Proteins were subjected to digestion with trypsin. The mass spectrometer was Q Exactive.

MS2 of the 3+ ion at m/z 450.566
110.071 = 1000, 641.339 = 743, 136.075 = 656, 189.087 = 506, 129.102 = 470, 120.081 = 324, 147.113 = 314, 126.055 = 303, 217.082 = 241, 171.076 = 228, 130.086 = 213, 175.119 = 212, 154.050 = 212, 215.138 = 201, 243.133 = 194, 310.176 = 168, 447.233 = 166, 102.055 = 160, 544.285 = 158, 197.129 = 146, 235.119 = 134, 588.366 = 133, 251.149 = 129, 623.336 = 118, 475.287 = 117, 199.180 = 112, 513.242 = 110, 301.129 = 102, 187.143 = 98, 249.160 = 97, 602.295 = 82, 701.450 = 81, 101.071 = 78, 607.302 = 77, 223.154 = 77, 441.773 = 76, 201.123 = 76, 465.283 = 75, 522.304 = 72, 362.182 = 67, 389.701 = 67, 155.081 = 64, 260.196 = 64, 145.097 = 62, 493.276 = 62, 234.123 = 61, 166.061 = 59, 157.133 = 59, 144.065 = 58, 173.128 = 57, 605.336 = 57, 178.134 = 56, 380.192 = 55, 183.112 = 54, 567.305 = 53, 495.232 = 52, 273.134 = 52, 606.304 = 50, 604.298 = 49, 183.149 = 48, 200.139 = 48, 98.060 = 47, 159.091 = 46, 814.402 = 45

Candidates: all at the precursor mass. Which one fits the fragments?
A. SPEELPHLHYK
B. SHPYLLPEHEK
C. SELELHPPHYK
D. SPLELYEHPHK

C.

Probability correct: 99%
Fragment annotation: 147.113 = y1, 310.176 = y2, 447.233 = y3, 544.285 = y4, 641.339 = y5, 389.701 = y6(2+), 567.305 = y9(2+), 217.082 = b2, 602.295 = b10(2+), 129.102 = y1-H2O, 130.086 = y1-NH3, 189.087 = a2, 215.138 = internal EL-CO, 223.154 = internal LH-CO, 235.119 = internal HP, 243.133 = internal EL, 251.149 = internal LH, 273.134 = internal HY-CO, 301.129 = internal HY, 362.182 = internal ELH-H2O, 380.192 = internal ELH, 493.276 = internal LELH, 495.232 = internal PPHY, 102.055 = immonium E, 110.071 = immonium H, 136.075 = immonium Y